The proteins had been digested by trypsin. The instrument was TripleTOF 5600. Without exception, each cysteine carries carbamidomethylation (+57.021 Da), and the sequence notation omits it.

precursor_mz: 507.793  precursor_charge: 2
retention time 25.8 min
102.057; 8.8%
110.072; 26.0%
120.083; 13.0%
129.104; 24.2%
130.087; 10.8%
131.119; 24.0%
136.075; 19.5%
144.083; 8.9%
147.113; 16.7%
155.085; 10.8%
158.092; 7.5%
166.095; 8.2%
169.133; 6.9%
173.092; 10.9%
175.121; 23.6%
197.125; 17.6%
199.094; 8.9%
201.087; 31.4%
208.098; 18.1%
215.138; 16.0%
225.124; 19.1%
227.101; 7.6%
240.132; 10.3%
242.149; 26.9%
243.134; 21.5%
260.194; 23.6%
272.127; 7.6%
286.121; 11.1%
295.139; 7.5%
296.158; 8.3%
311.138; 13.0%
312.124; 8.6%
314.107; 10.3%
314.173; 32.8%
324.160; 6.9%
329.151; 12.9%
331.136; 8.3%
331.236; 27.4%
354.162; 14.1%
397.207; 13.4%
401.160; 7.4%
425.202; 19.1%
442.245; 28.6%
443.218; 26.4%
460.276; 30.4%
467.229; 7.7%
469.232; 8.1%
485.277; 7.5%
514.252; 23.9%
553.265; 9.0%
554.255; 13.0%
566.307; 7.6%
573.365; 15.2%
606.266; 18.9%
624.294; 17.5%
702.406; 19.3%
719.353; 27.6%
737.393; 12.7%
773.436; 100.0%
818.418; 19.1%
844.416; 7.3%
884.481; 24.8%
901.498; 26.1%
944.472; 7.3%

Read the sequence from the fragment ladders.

The 2+ precursor at m/z 507.793 corresponds to a neutral mass of 1013.571 Da.

Starting from water plus a proton (19.018), the y series reads from the C-terminus:
y1 147.113: +128.095 = K
y2 260.194: +113.081 = L/I
y3 331.236: +71.042 = A
y4 460.276: +129.040 = E
y5 573.365: +113.089 = L/I
y6 702.406: +129.041 = E
y7 773.436: +71.030 = A
y8 901.498: +128.062 = Q
From the last y ion up to MH+: 113.08 = L/I

The matched sequence, IQAEIEALK, has a theoretical mass of 1013.576 Da. The masses do not tell L from I, so that choice is not read from the ladders.

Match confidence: very strong, 99%
What each peak is: y1-H2O (129.104), y1-NH3 (130.087), y1 (147.113), b2-NH3 (225.124), b2 (242.149), y2 (260.194), b3-NH3 (296.158), internal AEI (314.173), y3 (331.236), b4-NH3 (425.202), y8-H2O^2+ (442.245), y4 (460.276), y5 (573.365), y6 (702.406), b7-H2O (737.393), y7 (773.436), y8-NH3 (884.481), y8 (901.498)